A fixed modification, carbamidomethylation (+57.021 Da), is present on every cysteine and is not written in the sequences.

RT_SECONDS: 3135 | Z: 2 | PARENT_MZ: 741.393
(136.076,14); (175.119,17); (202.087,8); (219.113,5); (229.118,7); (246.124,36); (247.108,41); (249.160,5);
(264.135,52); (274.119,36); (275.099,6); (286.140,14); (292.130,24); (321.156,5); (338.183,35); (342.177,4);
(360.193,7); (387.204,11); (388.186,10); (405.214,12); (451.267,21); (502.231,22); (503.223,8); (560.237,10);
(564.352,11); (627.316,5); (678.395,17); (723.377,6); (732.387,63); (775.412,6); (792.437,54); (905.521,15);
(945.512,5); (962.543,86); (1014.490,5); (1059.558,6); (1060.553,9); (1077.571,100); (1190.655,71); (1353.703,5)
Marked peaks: y1 at 175.119; y2 at 338.183; y3 at 451.267; y4 at 564.352; y5 at 678.395; y6 at 792.437; y7 at 905.521; y8 at 962.543; y9 at 1077.571; y10 at 1190.655; b2 at 292.130; b3 at 405.214; y2-17 at 321.156; y6-17 at 775.412; y8-17 at 945.512; y9-18 at 1059.558; y9-17 at 1060.553; b2-18 at 274.119; b3-18 at 387.204; b3-17 at 388.186; b4-18 at 502.231; b5-17 at 560.237; b9-17 at 1014.490; a2 at 264.135; prec-18^2 at 732.387; internal-ID at 229.118; internal-IDG at 286.140; internal-LNN at 342.177; immonium Y at 136.076
Proposed peptide: QYIDGLNNLIYR
How sure: 0.99
Competing matches: none close
Mods: none; Molecular formula: C67H104N18O20; Monoisotopic mass: 1480.7674 Da; Bond coverage: 10 of 11; Protein's organism: Homo sapiens; Measured neutral mass: 1480.771 Da; Stretches of unproven order: Q1-Y2

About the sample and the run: Sample origin: Homo sapiens. The peptides come from proteins digested with trypsin. Fragmentation: HCD.